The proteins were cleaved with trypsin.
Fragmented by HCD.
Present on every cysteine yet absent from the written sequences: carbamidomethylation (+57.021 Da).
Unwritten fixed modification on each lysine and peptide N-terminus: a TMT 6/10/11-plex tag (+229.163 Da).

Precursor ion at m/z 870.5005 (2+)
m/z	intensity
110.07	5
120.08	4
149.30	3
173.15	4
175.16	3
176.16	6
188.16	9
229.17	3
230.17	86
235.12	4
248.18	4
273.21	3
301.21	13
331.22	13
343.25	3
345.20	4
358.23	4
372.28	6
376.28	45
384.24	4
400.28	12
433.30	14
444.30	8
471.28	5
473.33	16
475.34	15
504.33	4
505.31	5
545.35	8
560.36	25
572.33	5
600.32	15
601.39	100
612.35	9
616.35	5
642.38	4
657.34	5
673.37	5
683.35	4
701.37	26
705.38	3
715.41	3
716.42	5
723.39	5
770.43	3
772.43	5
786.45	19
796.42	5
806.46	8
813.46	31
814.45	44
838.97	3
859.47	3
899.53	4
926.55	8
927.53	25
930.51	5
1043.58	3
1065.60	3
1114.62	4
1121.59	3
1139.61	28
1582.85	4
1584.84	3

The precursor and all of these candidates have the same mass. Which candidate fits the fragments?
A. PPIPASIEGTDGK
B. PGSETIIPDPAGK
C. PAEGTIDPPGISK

(B)
The counts of b and y ions that match are 2 for A, 14 for B and 1 for C.

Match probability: 0.99
Assigned peaks: 601.39 [y4], 230.17 [whole tag], 376.28 [y1], 814.45 [b6], 813.46 [y6], 1139.61 [b9], 701.37 [b5], 927.53 [b7], 786.45 [a6], 600.32 [b4], 433.30 [y2], 926.55 [y7], 572.33 [a4], 471.28 [b3], 716.42 [y5], 673.37 [a5], 384.24 [b2], 683.35 [b5-H2O], 504.33 [y3]